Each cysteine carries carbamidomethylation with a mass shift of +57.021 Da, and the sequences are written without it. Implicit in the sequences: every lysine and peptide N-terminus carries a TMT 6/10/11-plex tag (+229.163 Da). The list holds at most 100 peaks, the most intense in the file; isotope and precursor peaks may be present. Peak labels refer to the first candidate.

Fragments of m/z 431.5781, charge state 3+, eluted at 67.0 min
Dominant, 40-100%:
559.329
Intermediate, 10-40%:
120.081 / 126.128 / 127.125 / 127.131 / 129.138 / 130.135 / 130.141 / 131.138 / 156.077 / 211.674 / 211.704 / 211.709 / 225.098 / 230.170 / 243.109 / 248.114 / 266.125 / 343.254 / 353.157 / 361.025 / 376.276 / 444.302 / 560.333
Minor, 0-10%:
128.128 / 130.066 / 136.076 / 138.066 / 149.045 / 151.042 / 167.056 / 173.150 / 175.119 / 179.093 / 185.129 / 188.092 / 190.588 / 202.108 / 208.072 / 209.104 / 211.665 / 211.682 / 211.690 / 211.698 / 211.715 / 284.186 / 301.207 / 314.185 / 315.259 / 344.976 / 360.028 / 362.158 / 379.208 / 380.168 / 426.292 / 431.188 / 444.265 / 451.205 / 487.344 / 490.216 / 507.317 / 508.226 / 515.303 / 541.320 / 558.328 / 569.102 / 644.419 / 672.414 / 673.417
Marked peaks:
126.128  tag reporter
127.125  tag reporter
127.131  tag reporter
128.128  tag reporter
129.138  tag reporter
130.135  tag reporter
130.141  tag reporter
131.138  tag reporter
138.066  y1-H2O
156.077  y1
190.588  y3++
209.104  int AH
225.098  y2-H2O
230.170  tag ion
243.109  y2
266.125  int GAH
315.259  a1
343.254  b1
353.157  int GAHS
362.158  y3-H2O
379.208  int LGAH
380.168  y3
426.292  b2-H2O
444.302  b2
451.205  y4
490.216  y5-H2O
508.226  y5
541.320  b3-H2O
559.329  b3
560.333  b3 13C
644.419  a4
672.414  b4
673.417  b4 13C
Top hit: LTDLLGAHSH
Assignment confidence: very strong
Elemental formula: C54[13C]4H94N15[15N]O17
Theoretical neutral mass: 1291.7087 Da
Error: +2.9 ppm
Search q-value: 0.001
From protein: 2-oxo-4-hydroxy-4-carboxy-5-ureidoimidazoline decarboxylase (Urad, Q283N4)
Species: Mus musculus
Specificity: one end was not made by the enzyme

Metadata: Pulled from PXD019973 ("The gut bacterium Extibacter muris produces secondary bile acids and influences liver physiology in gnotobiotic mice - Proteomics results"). Origin (species): Mus musculus. The protease here was trypsin. The instrument used was Q Exactive HF.